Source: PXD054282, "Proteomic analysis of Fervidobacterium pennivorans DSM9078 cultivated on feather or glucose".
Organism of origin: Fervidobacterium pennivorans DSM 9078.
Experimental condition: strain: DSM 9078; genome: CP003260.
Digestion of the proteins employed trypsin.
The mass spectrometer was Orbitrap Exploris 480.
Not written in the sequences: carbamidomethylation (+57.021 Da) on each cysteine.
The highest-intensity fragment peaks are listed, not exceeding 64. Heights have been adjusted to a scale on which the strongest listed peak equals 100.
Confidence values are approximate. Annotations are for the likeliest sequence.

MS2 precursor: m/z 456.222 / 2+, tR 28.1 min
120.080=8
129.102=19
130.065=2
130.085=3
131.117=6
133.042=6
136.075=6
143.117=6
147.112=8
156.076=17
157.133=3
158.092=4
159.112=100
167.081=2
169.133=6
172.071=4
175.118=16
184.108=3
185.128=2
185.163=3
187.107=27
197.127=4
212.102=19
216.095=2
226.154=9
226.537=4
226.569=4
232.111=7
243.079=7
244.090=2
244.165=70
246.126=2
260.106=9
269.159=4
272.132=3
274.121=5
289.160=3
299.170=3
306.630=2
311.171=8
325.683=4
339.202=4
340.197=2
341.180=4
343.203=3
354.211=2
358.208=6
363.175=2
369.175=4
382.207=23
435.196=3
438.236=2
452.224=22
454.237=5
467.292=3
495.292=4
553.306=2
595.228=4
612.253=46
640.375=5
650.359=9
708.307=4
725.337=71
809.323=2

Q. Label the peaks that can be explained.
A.
ion	m/z
y1 +R	175.118
y2 +N	289.160
y3 +Y	452.224
y4 +C	612.253
y4^2+	306.630
y5 +L	725.337
y5^2+	363.175
b2 +SV	187.107
y1-17	158.092
y2-17	272.132
y3-17	435.196
y4-17	595.228
y5-17	708.307
a2	159.112
internal-LC-28	246.126
internal-LC	274.121
imm(C(cam))	133.042
imm(Y)	136.075

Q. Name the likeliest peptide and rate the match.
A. SVLCYNR 0.99

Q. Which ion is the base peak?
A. What appears at m/z 159.112 is a2, namely the first 2 residues (SV), charge 1+, minus CO.

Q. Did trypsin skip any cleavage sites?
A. No missed cleavages.

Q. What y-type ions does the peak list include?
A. y1, y2, y3, y4 and y5.

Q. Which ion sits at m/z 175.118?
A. m/z 175.118 corresponds to y1, i.e. the last residue (R), charge 1+.